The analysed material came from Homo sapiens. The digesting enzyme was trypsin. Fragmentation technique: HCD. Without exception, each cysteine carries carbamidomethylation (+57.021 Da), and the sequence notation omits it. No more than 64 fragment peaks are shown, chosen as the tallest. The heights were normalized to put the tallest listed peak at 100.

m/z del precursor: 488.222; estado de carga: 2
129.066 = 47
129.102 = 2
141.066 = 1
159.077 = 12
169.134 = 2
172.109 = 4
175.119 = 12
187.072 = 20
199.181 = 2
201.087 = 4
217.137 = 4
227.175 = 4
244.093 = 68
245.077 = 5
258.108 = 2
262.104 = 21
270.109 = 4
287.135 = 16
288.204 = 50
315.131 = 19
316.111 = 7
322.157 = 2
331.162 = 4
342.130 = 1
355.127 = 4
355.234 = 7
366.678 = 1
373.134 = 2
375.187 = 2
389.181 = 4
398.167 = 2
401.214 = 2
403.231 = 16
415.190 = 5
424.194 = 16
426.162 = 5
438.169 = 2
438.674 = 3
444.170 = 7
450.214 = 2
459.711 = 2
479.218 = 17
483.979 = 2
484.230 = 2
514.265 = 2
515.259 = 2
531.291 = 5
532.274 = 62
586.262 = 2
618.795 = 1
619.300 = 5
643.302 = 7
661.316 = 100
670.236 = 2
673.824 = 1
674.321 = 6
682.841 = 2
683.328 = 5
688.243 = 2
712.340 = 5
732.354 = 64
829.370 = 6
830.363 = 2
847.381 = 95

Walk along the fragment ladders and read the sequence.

With a charge of 2+, the precursor at m/z 488.222 amounts to 974.429 Da as a neutral molecule.

y ions in order from the C-terminus, measured from water plus a proton (19.018):
y1 175.119: +156.101 = R
y2 288.204: +113.085 = L/I
y3 403.231: +115.027 = D
y4 532.274: +129.043 = E
y5 661.316: +129.042 = a gap consistent with E
y6 732.354: +71.038 = A
y7 847.381: +115.027 = D
MH+ exceeds the last y ion by 128.06, corresponding to a mass that would fit Q, or A + G

b series, reading in from the N-terminus, initial value a proton (1.007):
b 129.066: +128.059 = a mass that would fit Q, or A + G
b 244.093: +115.027 = D
b 315.131: +71.038 = A
b 444.170: +129.039 = a gap consistent with E
b 688.243: +244.073 = a mass that would fit D + E, or M(+15.99) + P
Gap between the last b ion and the whole peptide (MH+, less water): 269.18 = a mass that would fit L/I + R

What the steps support is <128.059>DA<129.039>EDLR; they leave the rest open. Leu and Ile weigh the same, so both are written L.

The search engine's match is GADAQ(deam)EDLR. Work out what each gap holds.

128.059 Da is GA, whose residues add up to 128.059.
129.039 Da is Q(deam), whose residues add up to 129.043.
The whole peptide comes to 974.431 Da, against 974.429 measured.

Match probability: 99%
Annotated peaks: y5 661.316, y7 847.381, b3 244.093, y6 732.354, y4 532.274, y2 288.204, b2 129.066, int. AD 187.072, b4 315.131, precursor-18^2 479.218, y7^2 424.194, y3 403.231, a4 287.135, int. AD-28 159.077, y1 175.119, b5 444.170, y5-18 643.302, y7-18 829.370, b5-18 426.162, y7-18^2 415.190, int. ED 245.077, y5^2 331.162, int. AQ(deam) 201.087, y8^2 459.711, y5-18^2 322.157, b7-18 670.236, int. ADA 258.108, y4-18 514.265, b7 688.243, y6^2 366.678